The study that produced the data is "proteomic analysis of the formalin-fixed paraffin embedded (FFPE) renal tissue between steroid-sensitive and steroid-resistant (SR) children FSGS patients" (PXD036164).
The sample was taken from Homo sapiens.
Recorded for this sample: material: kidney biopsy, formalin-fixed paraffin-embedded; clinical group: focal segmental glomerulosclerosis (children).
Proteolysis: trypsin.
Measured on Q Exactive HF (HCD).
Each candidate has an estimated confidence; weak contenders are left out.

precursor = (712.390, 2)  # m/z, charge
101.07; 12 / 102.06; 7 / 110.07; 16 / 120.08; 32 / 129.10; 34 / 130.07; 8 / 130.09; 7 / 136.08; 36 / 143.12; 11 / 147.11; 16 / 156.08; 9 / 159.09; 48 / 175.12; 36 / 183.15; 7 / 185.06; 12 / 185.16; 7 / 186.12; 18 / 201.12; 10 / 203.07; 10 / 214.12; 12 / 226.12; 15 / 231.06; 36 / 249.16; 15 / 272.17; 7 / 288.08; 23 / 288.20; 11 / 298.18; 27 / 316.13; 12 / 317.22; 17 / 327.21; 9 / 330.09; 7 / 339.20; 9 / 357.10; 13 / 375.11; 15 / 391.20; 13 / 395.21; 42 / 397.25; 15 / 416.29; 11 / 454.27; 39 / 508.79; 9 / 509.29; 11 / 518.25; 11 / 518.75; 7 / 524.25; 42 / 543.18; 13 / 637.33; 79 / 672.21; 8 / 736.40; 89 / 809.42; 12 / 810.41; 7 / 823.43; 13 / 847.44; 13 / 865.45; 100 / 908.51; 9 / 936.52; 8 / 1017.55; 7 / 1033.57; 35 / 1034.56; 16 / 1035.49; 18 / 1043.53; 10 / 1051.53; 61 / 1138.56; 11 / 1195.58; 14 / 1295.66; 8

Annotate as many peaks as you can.
175.12 (y1 +R); 736.40 (y6); 823.43 (y7 +S); 936.52 (y8 +L); 1033.57 (y9 +P); 1295.66 (y11 +DF); 391.20 (b3 +KDF); 226.12 (b2-18); 298.18 (int(PLS)); 102.06 (immonium E); 120.08 (immonium F); 136.08 (immonium Y)

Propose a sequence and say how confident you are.
KDFPLSGYVELR - 0.99
Probable second peptide in the scan: DDGSWEVIEGYR [z=2] - 231.06 (b2); 288.08 (b3); 375.11 (b4); 395.21 (y3); 524.25 (y4); 637.33 (y5); 865.45 (y7); 1051.53 (y8); 1138.56 (y9); 1195.58 (y10)